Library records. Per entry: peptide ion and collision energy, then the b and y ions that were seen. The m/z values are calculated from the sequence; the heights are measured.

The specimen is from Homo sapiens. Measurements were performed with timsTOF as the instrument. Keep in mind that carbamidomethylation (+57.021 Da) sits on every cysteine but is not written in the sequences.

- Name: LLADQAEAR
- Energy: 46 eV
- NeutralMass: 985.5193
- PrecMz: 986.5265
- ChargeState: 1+
m/z (Th) | rel. int. | label
:-: | :-: | :-:
413.239 | 100 | b4
541.298 | 51 | b5
574.294 | 29 | y5
612.335 | 48 | b6
741.378 | 54 | b7
760.358 | 76 | y7

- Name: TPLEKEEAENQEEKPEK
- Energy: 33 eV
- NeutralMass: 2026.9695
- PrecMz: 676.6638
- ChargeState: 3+
m/z (Th) | rel. int. | label
:-: | :-: | :-:
312.192 | 84 | b3
315.676 | 80 | y5^2
373.208 | 43 | y3
441.234 | 44 | b4
444.227 | 100 | y7^2
449.729 | 78 | b8^2
501.249 | 48 | y8^2
501.303 | 33 | y4
571.272 | 74 | b10^2
630.346 | 86 | y5
698.372 | 9 | b6
730.331 | 59 | y12^2
759.388 | 9 | y6
794.378 | 63 | y13^2
827.415 | 29 | b7
858.900 | 51 | y14^2
887.447 | 36 | y7
898.452 | 51 | b8
915.442 | 75 | y15^2
1027.494 | 22 | b9
1141.537 | 37 | b10

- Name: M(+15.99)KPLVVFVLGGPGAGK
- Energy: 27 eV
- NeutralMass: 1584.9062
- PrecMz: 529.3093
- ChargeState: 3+
m/z (Th) | rel. int. | label
:-: | :-: | :-:
332.193 | 94 | y4
486.267 | 49 | y6
543.289 | 100 | y7
585.343 | 88 | b5
656.373 | 45 | y8
656.378 | 95 | b13^2
684.411 | 50 | b6
755.441 | 86 | y9
831.480 | 27 | b7
930.548 | 25 | b8

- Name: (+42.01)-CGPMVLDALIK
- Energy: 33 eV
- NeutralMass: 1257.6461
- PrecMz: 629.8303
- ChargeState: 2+
m/z (Th) | rel. int. | label
:-: | :-: | :-:
260.197 | 64 | y2
373.281 | 70 | y3
444.318 | 36 | y4
559.345 | 100 | y5
672.429 | 53 | y6
700.316 | 42 | b6
815.343 | 26 | b7
886.380 | 44 | b8
999.464 | 52 | b9
999.591 | 32 | y9
1056.612 | 48 | y10